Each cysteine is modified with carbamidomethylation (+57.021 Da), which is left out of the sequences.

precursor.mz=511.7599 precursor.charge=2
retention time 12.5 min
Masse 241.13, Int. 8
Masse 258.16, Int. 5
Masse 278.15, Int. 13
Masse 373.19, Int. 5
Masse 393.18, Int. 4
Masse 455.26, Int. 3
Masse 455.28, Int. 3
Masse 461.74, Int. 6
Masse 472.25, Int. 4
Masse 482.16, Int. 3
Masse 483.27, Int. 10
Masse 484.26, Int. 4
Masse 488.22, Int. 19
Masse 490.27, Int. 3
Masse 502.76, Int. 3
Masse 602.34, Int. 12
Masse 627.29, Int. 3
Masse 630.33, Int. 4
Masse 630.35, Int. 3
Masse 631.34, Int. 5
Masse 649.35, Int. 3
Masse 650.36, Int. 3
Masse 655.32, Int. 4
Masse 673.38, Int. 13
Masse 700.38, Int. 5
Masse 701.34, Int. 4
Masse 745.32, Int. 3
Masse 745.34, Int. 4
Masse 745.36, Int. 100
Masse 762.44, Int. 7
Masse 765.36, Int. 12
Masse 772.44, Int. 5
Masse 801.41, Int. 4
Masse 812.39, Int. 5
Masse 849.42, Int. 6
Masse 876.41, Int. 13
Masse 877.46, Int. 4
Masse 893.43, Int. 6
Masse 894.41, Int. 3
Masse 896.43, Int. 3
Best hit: TRPQFDMK
Estimated confidence: strong
PTMs: none | Theoretical neutral mass: 1021.5015 Da | Backbone bonds with an ion: 5 of 7 | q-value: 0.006 | Measured neutral mass: 1021.505 Da | Order not fixed by the main ion series: T1-R2, P3-Q4
Identified fragments:
Masse 241.13, Int. 8 <b2-NH3>
Masse 258.16, Int. 5 <b2>
Masse 278.15, Int. 13 <y2>
Masse 373.19, Int. 5 <b6²⁺>
Masse 393.18, Int. 4 <y3>
Masse 455.26, Int. 3 <?>
Masse 455.28, Int. 3 <?>
Masse 461.74, Int. 6 <?>
Masse 472.25, Int. 4 <?>
Masse 482.16, Int. 3 <?>
Masse 483.27, Int. 10 <b4>
Masse 484.26, Int. 4 <?>
Masse 488.22, Int. 19 <PQFD internal>
Masse 490.27, Int. 3 <?>
Masse 502.76, Int. 3 <prec-H2O²⁺>
Masse 602.34, Int. 12 <a5>
Masse 627.29, Int. 3 <?>
Masse 630.33, Int. 4 <b5>
Masse 630.35, Int. 3 <?>
Masse 631.34, Int. 5 <?>
Masse 649.35, Int. 3 <?>
Masse 650.36, Int. 3 <?>
Masse 655.32, Int. 4 <?>
Masse 673.38, Int. 13 <?>
Masse 700.38, Int. 5 <?>
Masse 701.34, Int. 4 <?>
Masse 745.32, Int. 3 <?>
Masse 745.34, Int. 4 <?>
Masse 745.36, Int. 100 <b6>
Masse 762.44, Int. 7 <?>
Masse 765.36, Int. 12 <y6>
Masse 772.44, Int. 5 <?>
Masse 801.41, Int. 4 <?>
Masse 812.39, Int. 5 <?>
Masse 849.42, Int. 6 <?>
Masse 876.41, Int. 13 <b7>
Masse 877.46, Int. 4 <?>
Masse 893.43, Int. 6 <?>
Masse 894.41, Int. 3 <?>
Masse 896.43, Int. 3 <?>

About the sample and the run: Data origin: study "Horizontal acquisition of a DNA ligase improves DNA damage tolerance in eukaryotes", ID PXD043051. Sample source (organism): Adineta vaga. Digestion enzyme: trypsin. The instrument used was timsTOF Pro.